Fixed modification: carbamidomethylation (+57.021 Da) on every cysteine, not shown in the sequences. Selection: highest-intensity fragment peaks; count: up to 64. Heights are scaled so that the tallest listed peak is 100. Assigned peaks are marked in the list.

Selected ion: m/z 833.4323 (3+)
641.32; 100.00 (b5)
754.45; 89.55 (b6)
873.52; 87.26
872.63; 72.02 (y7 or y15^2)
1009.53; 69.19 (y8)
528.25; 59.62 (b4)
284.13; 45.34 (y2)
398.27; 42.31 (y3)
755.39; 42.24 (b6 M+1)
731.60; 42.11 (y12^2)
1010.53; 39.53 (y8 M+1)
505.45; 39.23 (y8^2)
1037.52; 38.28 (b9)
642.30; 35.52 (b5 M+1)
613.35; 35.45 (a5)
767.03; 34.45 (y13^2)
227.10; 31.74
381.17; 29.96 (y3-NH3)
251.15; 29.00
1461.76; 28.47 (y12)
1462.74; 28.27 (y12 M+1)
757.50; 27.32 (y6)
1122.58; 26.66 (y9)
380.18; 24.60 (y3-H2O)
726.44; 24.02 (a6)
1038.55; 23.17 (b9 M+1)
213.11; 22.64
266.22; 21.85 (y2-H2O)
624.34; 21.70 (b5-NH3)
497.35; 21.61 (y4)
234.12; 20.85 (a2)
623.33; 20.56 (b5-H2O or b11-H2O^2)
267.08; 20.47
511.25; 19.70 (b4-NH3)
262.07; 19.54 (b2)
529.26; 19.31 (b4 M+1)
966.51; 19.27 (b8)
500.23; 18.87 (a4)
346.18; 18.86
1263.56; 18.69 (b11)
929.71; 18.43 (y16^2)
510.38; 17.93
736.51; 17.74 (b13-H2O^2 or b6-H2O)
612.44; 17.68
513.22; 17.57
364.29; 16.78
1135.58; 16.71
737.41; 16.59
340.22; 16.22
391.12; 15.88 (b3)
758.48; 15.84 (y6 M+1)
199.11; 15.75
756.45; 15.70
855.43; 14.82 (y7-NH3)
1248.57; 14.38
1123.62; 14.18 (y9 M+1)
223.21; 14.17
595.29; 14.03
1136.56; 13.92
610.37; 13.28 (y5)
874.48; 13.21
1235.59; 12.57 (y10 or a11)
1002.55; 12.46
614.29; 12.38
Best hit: NFEHLIPDAPELIHDFLVNEK(+8)
Assignment confidence: 99%
Other candidates: none
Modified residues: a heavy SILAC label on K21
Molecular formula: C109[13C]6H172N26[15N]2O34
Explained intensity: 75%
Backbone bonds with an ion: 15 of 20
Species: Homo sapiens
Precursor neutral mass: 2497.275 Da
Order not shown by the fragments: N1-F2, P7-D8, P10-E11, H14-D15, E20-K21

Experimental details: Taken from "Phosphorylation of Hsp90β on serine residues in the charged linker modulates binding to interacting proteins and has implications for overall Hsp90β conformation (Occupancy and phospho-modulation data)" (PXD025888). The analysed material came from Homo sapiens. Data were collected on Orbitrap Fusion. The fragment scans are low resolution (about ±0.5 m/z).